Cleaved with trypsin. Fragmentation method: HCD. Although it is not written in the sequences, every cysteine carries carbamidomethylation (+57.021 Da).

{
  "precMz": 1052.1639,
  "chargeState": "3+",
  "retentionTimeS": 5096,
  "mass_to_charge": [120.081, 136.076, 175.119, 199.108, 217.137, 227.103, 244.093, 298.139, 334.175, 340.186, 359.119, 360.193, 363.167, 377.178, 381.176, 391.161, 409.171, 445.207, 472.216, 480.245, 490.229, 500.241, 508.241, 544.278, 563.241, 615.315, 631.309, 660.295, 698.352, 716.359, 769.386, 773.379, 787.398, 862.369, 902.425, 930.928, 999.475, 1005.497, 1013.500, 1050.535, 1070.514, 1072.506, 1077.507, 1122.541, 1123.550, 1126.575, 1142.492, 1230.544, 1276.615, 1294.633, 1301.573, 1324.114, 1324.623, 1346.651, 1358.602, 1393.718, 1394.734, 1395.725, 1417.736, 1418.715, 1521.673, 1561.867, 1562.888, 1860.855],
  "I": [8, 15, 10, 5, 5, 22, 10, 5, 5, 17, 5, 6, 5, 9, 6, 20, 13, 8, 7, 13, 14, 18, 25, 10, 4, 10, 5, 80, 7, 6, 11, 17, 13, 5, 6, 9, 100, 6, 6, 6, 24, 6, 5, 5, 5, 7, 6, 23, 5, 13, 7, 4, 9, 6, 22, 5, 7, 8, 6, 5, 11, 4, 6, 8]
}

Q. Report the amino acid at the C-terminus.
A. Arginine, symbol R.

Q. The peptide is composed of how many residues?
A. 30 residues.

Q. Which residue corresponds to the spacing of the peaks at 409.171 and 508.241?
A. The interval measures 99.070 and matches valine (V), residue mass 99.068.

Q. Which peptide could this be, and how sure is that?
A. SSSFVPSPYVATAPELYGACAPELPGESDR
How sure: very strong
Not ruled out: none in contention

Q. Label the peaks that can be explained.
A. imm. F = 120.081, imm. Y = 136.076, y1 = 175.119, int(PE-CO) = 199.108, int(PE) = 227.103, b3-H2O = 244.093, int(APE) = 298.139, int(SFV) = 334.175, int(PEL) = 340.186, int(PYV) = 360.193, y3 = 377.178, a4 = 381.176, b4-H2O = 391.161, b4 = 409.171, int(PSPY) = 445.207, a5 = 480.245, b5-H2O = 490.229, y9 2+ = 500.241, b5 = 508.241, int(PSPYV) = 544.278, y5 = 563.241, int(PSPYVA) = 615.315, int(PELYGA) = 631.309, y6 = 660.295, y7 = 773.379, y8 = 902.425, y17 2+ = 930.928, y9 = 999.475, y10 = 1070.514, b11 = 1122.541, b11 iso1 = 1123.550, y11 = 1230.544, b13-H2O = 1276.615, b13 = 1294.633, y12 = 1301.573, y25 2+ = 1324.114, y25 2+ iso1 = 1324.623, y13 = 1358.602, y14 = 1521.673, y17 = 1860.855

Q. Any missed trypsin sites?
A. No missed sites.

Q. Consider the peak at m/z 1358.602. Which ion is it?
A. That peak, m/z 1358.602, is y13: the last 13 residues (GACAPELPGESDR), charge 1+.

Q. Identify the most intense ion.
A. m/z 999.475 is identified as y9, representing the last 9 residues (PELPGESDR), charge 1+.